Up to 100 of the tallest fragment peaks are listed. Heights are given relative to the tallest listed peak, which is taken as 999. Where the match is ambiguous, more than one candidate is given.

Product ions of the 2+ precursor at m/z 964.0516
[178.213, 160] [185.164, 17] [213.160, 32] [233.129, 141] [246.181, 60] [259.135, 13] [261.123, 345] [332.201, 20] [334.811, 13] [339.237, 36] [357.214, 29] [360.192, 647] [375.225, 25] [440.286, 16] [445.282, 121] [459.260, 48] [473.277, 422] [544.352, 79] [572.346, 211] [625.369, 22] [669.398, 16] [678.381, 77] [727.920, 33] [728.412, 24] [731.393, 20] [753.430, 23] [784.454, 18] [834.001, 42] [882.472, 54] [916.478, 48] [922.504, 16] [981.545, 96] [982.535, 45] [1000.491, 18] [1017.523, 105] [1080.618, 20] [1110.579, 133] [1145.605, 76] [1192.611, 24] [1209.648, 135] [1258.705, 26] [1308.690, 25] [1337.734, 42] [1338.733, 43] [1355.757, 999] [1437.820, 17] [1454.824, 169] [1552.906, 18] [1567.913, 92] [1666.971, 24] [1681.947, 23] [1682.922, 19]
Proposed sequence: PYVIVPLKTGQQEVEVK
Chance of being right: 99%
Molecular formula: C89H147N21O26 | Theoretical neutral mass: 1926.0826 Da | Matched intensity: 82% | Order not shown by the fragments: P1-Y2, G10-Q11, Q12-V14, V16-K17
Peak assignments:
246.18 → y2
375.23 → y3
731.39 → y6
916.48 → y8
1017.52 → y9
1145.61 → y10
1258.71 → y11
1355.76 → y12
678.38 → y12^2
1454.82 → y13
727.92 → y13^2
1567.91 → y14
784.45 → y14^2
1666.97 → y15
834.00 → y15^2
261.12 → b2
360.19 → b3
473.28 → b4
572.35 → b5
669.40 → b6
357.21 → y3-H2O
1000.49 → y9-NH3
1337.73 → y12-H2O
1338.73 → y12-NH3
233.13 → a2
332.20 → a3
445.28 → a4
544.35 → a5
185.16 → int(VI-CO)
213.16 → int(VI)
339.24 → int(PLK)
440.29 → int(PLKT)
625.37 → int(PLKTGQ)

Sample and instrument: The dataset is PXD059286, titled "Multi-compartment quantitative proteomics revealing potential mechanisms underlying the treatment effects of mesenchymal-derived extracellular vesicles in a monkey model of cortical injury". Sample source (organism): Macaca mulatta. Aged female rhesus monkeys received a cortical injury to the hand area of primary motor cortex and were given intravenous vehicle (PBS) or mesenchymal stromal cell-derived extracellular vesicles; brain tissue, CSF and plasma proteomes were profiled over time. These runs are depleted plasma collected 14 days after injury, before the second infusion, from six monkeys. Recorded for this sample: material: depleted plasma; health: cortical injury of primary motor cortex; time: 14 days after injury (before second infusion). Peptides were produced with trypsin as the protease. For these measurements the instrument was Orbitrap Fusion Lumos and fragmentation was done by HCD.